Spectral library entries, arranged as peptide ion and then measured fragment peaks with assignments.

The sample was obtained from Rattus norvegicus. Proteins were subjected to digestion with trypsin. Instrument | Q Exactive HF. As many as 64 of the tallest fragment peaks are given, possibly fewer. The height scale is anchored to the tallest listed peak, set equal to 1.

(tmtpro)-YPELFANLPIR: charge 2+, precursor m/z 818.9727
110.071  0.07 / 120.081  0.12 F immonium / 136.076  0.06 Y immonium / 138.055  0.02 / 159.092  0.02 / 169.097  0.01 / 175.119  0.09 y1 / 183.149  0.03
199.108  0.01 / 211.144  0.03 / 227.103  0.02 / 230.170  0.06 / 232.177  0.02 / 233.180  0.04 / 305.215  0.12 whole tag / 323.224  0.06
340.187  0.03 internal PEL / 348.257  0.03 / 368.229  0.06 y3-NH3 / 385.256  0.05 y3 / 388.289  0.03 / 418.299  0.02 / 419.257  0.03 / 440.283  0.18 a1
451.320  0.09 / 468.278  0.27 b1 / 498.340  0.03 y4 / 522.357  0.02 / 532.343  0.01 / 564.403  0.02 / 595.357  0.02 y5-NH3 / 612.383  0.02 y5
660.401  0.06 / 672.335  0.03 internal PELFAN / 683.420  0.03 y6 / 694.373  0.05 b3 / 757.424  0.02 / 759.471  0.02 / 785.419  0.05 / 807.457  0.10 b4
830.489  0.04 y7 / 938.491  0.03 / 943.573  0.13 y8 / 954.526  0.06 b5 / 1025.564  0.03 b6 / 1072.617  0.03 y9 / 1092.552  0.02 / 1139.607  0.07 b7
1152.642  0.02 y10-NH3 / 1169.668  0.66 y10 / 1252.693  0.04 b8 / 1332.733  0.06 / 1404.768  0.05 / 1407.777  0.05 / 1446.869  0.02 / 1458.778  0.08
1462.792  0.12 / 1475.801  0.87 / 1479.814  1.00 / 1505.803  0.13 / 1555.823  0.02 / 1636.940  0.89 p / 1686.869  0.02 / 1757.907  0.03
Chance of being right: 0.99

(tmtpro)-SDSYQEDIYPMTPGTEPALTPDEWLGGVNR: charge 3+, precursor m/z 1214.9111
136.076  0.22 Y immonium / 141.102  0.03 internal PA-CO / 153.102  0.04 / 155.081  0.03 internal PG / 169.097  0.06 internal PA / 175.119  0.03 y1 / 201.105  0.08 internal PM-CO / 229.100  0.12 internal PM
238.118  0.04 internal TPG-H2O / 256.129  0.05 internal TPG / 282.181  0.04 internal PAL / 289.162  0.04 y2 / 312.138  0.04 internal PMT-H2O / 330.148  0.15 internal PMT / 339.166  0.03 / 357.177  0.04 internal TPGT
365.218  0.03 / 367.161  0.08 / 373.135  0.05 internal QED / 383.229  0.04 internal PALT / 385.172  0.14 internal PGTE / 392.246  0.03 b1 / 468.208  0.03 / 486.219  0.03 internal QEDI
493.211  0.03 internal YPMT / 502.273  0.11 y5 / 507.273  0.09 b2 / 576.295  0.04 b3-H2O / 594.305  0.17 b3 / 615.357  0.06 y6 / 666.346  0.04 / 696.302  0.06
714.312  0.05 / 729.374  0.05 a4 / 739.357  0.06 b4-H2O / 749.383  0.03 / 757.368  0.30 b4 / 767.393  0.04 / 801.436  0.11 y7 / 885.427  0.25 b5
930.479  0.23 y8 / 1014.470  0.18 b6 / 1045.507  0.03 y9 / 1111.478  0.06 b7-H2O / 1129.496  1.00 b7 / 1142.558  0.63 y10 / 1199.579  0.06 / 1224.572  0.05 b8-H2O
1241.578  0.39 / 1243.599  0.44 y11 / 1356.691  0.10 y12 / 1377.650  0.09 a9 / 1387.630  0.05 b9-H2O / 1405.644  0.51 b9 / 1427.729  0.04 y13 / 1506.764  0.06 y14-H2O
1524.780  0.62 y14 / 1633.738  0.03 b11 / 1653.823  0.05 y15 / 1734.787  0.03 b12 / 1890.931  0.07 y18-H2O / 1908.944  0.34 y18 / 2009.993  0.04 y19 / 2238.086  0.04 y21
Chance of being right: 0.99

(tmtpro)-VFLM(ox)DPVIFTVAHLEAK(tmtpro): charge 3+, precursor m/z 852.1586
110.071  0.54 H immonium / 120.081  0.33 F immonium / 136.076  0.10 / 169.134  0.16 internal PV-CO / 197.128  0.09 internal PV / 209.103  0.10 internal AH / 230.170  0.15 / 233.180  0.08
251.150  0.09 internal HL / 305.215  0.17 whole tag / 323.225  0.09 / 344.197  0.09 / 348.257  0.11 / 376.288  0.12 a1 / 404.283  0.32 b1 / 418.299  0.09
451.277  0.22 y5^2+ / 451.320  0.42 y1 / 522.357  0.47 y2 / 551.352  0.27 b2 / 622.353  0.08 / 633.391  0.07 y3-H2O / 651.400  0.72 y3 / 664.436  0.40 b3
705.394  0.07 / 739.415  0.08 / 747.474  0.08 b4-CH4SO / 764.484  0.71 y4 / 811.473  0.26 b4 / 862.500  0.54 b5-CH4SO / 901.543  0.57 y5 / 926.498  1.00 b5
959.553  0.14 b6-CH4SO / 972.580  0.54 y6 / 1023.550  0.41 b6 / 1058.622  0.39 b7-CH4SO / 1071.650  0.19 y7 / 1094.623  0.17 a7 / 1122.621  0.66 b7 / 1171.700  0.42 b8-CH4SO
1235.704  0.30 b8 / 1318.771  0.14 b9-CH4SO / 1319.767  0.21 y9 / 1432.853  0.13 y10 / 1468.833  0.08 / 1471.846  0.08 / 1483.819  0.08 b10 / 1500.880  0.07
1589.928  0.08 b12-CH4SO / 1628.973  0.38 y12 / 1653.928  0.08 b12 / 1679.853  0.12 / 1725.995  0.18 y13-H2O / 1745.847  0.09 / 1762.878  0.09 / 1790.981  0.08 b13
1969.112  0.08 b15-CH4SO / 2329.324  0.18 / 2333.339  0.27 / 2393.326  0.12 / 2397.338  0.15 / 2401.265  0.09 / 2489.460  0.42 / 2554.470  0.38 p
Chance of being right: 0.99

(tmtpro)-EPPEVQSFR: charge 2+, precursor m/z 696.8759
110.071  0.05 / 120.081  0.03 F immonium / 141.102  0.03 / 158.092  0.02 y1-NH3 / 169.097  0.07 / 175.119  0.09 y1 / 201.123  0.01 / 207.113  0.01
227.103  0.01 / 230.170  0.04 / 232.177  0.02 / 233.180  0.03 / 282.181  0.06 / 298.140  0.01 / 305.161  0.02 y2-NH3 / 305.214  0.06 whole tag
316.150  0.02 / 322.187  0.02 y2 / 323.225  0.06 / 324.155  0.03 internal PPE / 388.288  0.02 / 392.193  0.02 y3-NH3 / 395.229  0.01 / 406.262  0.08 a1
409.219  0.02 y3 / 423.224  0.04 internal PPEV / 431.724  0.01 y7^2+ / 434.257  0.31 b1 / 451.320  0.06 / 464.286  0.01 / 531.310  0.03 b2 / 537.277  0.02 y4
538.353  0.03 / 551.283  0.04 internal PPEVQ / 552.368  0.01 / 636.347  0.14 y5 / 638.315  0.02 internal PPEVQS / 710.401  0.03 / 757.405  0.11 b4 / 765.388  0.02 y6
785.383  0.02 / 802.410  0.02 / 803.392  0.03 / 837.500  0.02 / 856.473  0.05 b5 / 862.442  0.06 y7 / 899.462  0.06 / 917.472  0.01
941.484  0.02 y8-H2O / 942.468  0.16 y8-NH3 / 959.494  0.98 y8 / 984.534  0.02 b6 / 997.513  0.01 / 998.516  0.02 / 1088.536  0.02 / 1160.571  0.04
1163.582  0.04 / 1214.583  0.09 / 1218.596  0.13 / 1231.606  0.89 / 1235.619  1.00 / 1261.608  0.13 / 1374.731  0.02 / 1392.744  0.89 p
Chance of being right: 0.99

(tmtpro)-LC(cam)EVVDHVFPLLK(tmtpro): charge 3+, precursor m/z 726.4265
110.071  0.81 H immonium / 115.087  0.09 / 120.081  0.43 F immonium / 136.076  0.21 / 215.139  0.09 / 226.119  0.18 / 228.113  0.18 / 230.170  0.11
233.180  0.09 / 256.108  0.19 / 305.214  0.17 whole tag / 323.225  0.15 / 370.238  0.11 / 406.262  0.17 / 418.299  0.18 b1 / 451.320  0.62 y1
518.325  0.14 / 519.348  0.28 / 564.404  0.29 y2 / 647.405  0.56 / 661.457  0.40 / 665.394  0.23 / 707.372  0.28 b3 / 736.362  0.08
763.432  0.09 / 774.541  0.68 y4 / 775.463  0.45 / 781.442  0.09 / 782.445  0.13 / 806.440  0.25 b4 / 844.485  0.10 / 852.391  0.26
895.529  0.13 / 905.509  0.19 b5 / 921.609  0.37 y5 / 923.428  0.13 / 935.491  0.22 / 981.586  0.38 / 991.447  0.11 / 992.450  0.49
1010.460  0.37 / 1020.536  0.97 b6 / 1045.622  0.18 / 1058.593  0.14 / 1094.670  0.46 / 1095.532  0.09 / 1105.535  0.09 / 1123.544  0.16
1129.599  0.36 a7 / 1157.594  0.66 b7 / 1165.744  0.13 / 1183.684  0.11 / 1193.739  0.96 / 1228.668  0.11 a8 / 1245.695  0.08 / 1256.663  0.18 b8
1301.724  0.14 / 1312.813  0.22 / 1338.610  0.10 / 1340.808  1.00 / 1402.820  0.30 / 1451.893  0.13 / 1454.896  0.18 / 1613.877  0.09 b11
Chance of being right: 0.98